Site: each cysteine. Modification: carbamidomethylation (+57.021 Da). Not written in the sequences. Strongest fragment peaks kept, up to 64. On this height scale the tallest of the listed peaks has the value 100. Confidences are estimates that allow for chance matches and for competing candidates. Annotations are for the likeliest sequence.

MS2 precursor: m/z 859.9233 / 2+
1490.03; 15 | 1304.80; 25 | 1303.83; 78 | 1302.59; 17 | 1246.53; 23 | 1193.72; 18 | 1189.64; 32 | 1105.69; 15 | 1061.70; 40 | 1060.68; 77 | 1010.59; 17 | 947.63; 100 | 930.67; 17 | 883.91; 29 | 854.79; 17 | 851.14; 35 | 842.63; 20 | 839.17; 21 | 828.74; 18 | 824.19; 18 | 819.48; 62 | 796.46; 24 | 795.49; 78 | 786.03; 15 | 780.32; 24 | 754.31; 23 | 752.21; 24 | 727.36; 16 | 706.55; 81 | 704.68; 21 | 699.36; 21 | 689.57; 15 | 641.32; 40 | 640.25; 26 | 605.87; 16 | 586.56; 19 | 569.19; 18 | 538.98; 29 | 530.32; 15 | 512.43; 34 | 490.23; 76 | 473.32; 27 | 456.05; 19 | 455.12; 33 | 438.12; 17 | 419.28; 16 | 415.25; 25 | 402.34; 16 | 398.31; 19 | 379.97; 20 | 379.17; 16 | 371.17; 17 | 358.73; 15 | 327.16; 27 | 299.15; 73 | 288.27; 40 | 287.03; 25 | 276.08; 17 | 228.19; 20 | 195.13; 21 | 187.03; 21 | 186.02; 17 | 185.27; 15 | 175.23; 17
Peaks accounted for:
- y(1) +R, 175.23
- y(3) +MI, 419.28
- y(4) +A, 490.23
- y(6) +TD, 706.55
- y(7) +L, 819.48
- y(8) +Q, 947.63
- y(9) +I, 1060.68
- y(10) +E, 1189.64
- y(11) +G, 1246.53
- y(12) +G, 1303.83
- b(2) +GE, 187.03
- b(6), 473.32
- b(7) +G, 530.32
- y(3)-NH3, 402.34
- y(8)-NH3, 930.67
- b(4)-H2O, 327.16
- b(5)-H2O, 398.31
- b(6)-H2O, 455.12
- b(7)-H2O, 512.43
- b(8)-H2O, 641.32
- b(9)-H2O, 754.31
- y(2) or b(3), 288.27
- parent-H2O(2+), 851.14
- y(9) M+1, 1061.70
- y(12) M+1, 1304.80
Call: GETGAGGEIQLTDAMIR (99%)
Modifications: none
Chemical formula: C70H119N21O27S
Precursor mass error: +0.9 ppm
Share of listed intensity explained: 53%
Cleavages seen: 11 of 16
Protein: UTP--glucose-1-phosphate uridylyltransferase (galU, A0A2N9AP30)
Location: 223-239
Residues the ladder does not order: G1-E2, T3-A5, T12-D13, M15-I16

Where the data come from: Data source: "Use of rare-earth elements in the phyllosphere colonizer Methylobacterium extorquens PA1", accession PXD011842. Sample: Methylorubrum extorquens PA1. Proteins were cut into peptides with trypsin. Spectra were recorded on Orbitrap Fusion using HCD fragmentation. The fragment scans are low resolution (about ±0.5 m/z).